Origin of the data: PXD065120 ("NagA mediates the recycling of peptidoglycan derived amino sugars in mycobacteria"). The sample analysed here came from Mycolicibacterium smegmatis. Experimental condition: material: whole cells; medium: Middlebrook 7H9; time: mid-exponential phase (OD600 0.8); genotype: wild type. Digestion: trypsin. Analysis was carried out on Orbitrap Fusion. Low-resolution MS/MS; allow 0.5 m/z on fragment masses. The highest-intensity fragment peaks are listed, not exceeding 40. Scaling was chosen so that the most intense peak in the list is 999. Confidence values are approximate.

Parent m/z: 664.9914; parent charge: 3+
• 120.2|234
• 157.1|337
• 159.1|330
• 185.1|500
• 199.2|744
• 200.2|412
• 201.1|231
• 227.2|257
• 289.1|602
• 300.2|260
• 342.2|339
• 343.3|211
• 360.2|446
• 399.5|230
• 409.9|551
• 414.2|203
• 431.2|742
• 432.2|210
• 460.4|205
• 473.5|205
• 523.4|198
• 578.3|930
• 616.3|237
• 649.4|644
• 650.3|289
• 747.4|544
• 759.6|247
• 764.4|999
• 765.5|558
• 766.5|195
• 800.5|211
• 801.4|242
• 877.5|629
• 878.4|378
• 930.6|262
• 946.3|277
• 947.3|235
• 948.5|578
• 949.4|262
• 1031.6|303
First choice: WTAEQMAQVALDAFAAGGR 99%
Formula: C87H133N25O27S | Calculated monoisotopic mass: 1991.9523 Da | Precursor error: +0.0 ppm | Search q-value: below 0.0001 | Measured neutral mass: 1991.952 Da
Peak identities: {"immonium F": 120.2, "y(1)-H2O": 157.1, "immonium W": 159.1, "y(3)": 289.1, "y(4)-H2O": 342.2, "y(4)": 360.2, "y(5)-NH3": 414.2, "y(5)": 431.2, "y(5) 13C": 432.2, "b(9)++": 523.4, "y(6)": 578.3, "b(5)": 616.3, "y(7)": 649.4, "y(7) 13C": 650.3, "y(8)": 764.4, "y(8) 13C": 765.5, "b(7)-NH3": 801.4, "y(9)": 877.5, "y(9) 13C": 878.4, "b(8)": 946.3, "y(10)": 948.5, "y(10) 13C": 949.4}